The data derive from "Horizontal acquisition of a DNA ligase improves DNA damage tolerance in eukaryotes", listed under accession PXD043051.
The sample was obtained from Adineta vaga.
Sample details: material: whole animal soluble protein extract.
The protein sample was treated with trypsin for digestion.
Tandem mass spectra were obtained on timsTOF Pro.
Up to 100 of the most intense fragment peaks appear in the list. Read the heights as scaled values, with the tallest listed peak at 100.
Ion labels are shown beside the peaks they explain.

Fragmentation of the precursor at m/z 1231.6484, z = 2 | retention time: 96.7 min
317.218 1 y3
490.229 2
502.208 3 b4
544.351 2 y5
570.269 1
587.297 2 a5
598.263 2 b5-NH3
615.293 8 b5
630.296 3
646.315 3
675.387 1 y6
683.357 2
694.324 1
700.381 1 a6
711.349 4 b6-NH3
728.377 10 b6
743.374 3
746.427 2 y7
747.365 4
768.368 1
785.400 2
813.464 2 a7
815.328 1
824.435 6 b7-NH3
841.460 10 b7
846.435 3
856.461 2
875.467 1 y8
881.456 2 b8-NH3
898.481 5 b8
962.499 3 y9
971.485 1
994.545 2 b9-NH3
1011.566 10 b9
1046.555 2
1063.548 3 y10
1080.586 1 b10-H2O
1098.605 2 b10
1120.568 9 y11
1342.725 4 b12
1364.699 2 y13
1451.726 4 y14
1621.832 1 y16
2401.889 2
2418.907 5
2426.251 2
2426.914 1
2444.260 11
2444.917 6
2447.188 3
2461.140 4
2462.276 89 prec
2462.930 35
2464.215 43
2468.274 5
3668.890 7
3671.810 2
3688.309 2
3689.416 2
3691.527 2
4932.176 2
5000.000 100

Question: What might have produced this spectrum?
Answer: IC(+57.02)NNLLLGISMIGTSEAMNLGIK
Certainty: confident, 99%
Probably mixed in: QAADMILLDDNFASIVTGVEEGR, 2+, precursor 1232.62. Ions: y4 490.229, b6 630.296, y6 646.315, b7 743.374, y7 747.365, y8 846.435, b8 856.461, b9 971.485, y10 1046.555